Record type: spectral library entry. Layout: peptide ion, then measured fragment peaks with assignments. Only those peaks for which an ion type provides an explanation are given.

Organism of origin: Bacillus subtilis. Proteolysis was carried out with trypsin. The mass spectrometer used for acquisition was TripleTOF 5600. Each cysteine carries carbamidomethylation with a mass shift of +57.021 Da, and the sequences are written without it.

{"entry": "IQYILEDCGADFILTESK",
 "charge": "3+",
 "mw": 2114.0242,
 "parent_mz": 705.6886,
 "x": [405.207,464.232,501.280,518.295,559.319,577.323,631.380,690.405,837.469,952.511,1023.545],
 "intensity": [100,70,15,40,23,40,22,32,22,21,13],
 "assignment": ["b3","y4","b4-NH3","b4","y5-H2O","y5","b5","y6","y7","y8","y9"]}
Reliability: confident

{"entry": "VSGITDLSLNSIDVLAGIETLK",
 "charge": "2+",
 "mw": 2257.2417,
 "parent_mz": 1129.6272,
 "x": [169.097,187.108,226.119,240.134,244.129,258.144,260.198,329.217,357.216,361.243,490.287,660.398,731.429,844.512,1058.614,1171.686,1258.708,1372.757,1485.826,1572.887],
 "intensity": [21,15,98,29,25,25,20,76,19,50,67,100,98,56,30,23,28,56,28,34],
 "assignment": ["b2-H2O","b2","b3-H2O","SGI-H2O internal","b3","SGI internal","y2","a4","b4","y3","y4","y6","y7","y8","y10","y11","y12","y13","y14","y15"]}
Reliability: confident